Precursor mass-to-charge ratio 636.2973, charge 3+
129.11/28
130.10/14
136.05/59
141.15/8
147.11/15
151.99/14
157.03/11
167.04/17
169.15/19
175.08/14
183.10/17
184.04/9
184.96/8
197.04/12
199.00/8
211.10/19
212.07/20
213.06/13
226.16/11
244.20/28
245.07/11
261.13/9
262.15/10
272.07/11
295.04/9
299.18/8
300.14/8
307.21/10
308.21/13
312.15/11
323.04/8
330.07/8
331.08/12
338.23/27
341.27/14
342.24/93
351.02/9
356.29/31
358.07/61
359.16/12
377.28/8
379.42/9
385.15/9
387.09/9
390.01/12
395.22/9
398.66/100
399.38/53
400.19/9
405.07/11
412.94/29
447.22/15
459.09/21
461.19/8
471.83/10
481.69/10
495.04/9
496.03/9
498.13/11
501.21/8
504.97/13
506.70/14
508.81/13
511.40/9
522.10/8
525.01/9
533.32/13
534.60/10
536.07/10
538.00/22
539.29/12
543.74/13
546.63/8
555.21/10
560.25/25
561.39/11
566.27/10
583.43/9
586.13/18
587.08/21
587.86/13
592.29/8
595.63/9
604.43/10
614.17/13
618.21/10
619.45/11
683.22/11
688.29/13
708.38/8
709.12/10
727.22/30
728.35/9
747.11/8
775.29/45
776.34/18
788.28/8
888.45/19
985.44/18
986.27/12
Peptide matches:
  LPSDSSAS(ph)PPLSQTTPNK: 0.65
  LPS(ph)DSSASPPLSQTTPNK: 0.10
  LPSDSS(ph)ASPPLSQTTPNK: 0.10
  LPSDS(ph)SASPPLSQTTPNK: 0.10
These differ only in where the modification sits.
Source protein: Protein phosphatase EYA3 (Eya3, P97480); Residues: 192-209; Species: Mus musculus; Observed mass: 1905.870 Da
Marked peaks for the leading candidate:
- y1, 147.11
- y2, 261.13
- y3, 358.07
- y4, 459.09
- y5, 560.25
- y6, 688.29
- y7, 775.29
- y8, 888.45
- y9, 985.44
- b2, 211.10
- b6, 587.08
- b8-98, 727.22
- a2, 183.10
- y3 M+1, 359.16
- b8-98 M+1, 728.35
- y7 M+1, 776.34
- y9 M+1, 986.27

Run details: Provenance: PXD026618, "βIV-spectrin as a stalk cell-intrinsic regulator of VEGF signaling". The sample is from Mus musculus. Recorded for this sample: material: endothelial cells; extract: phosphopeptide enrichment, TiO2. The mass spectrometer used for acquisition was Orbitrap Fusion Lumos. Fragment m/z values are accurate only to about 0.5.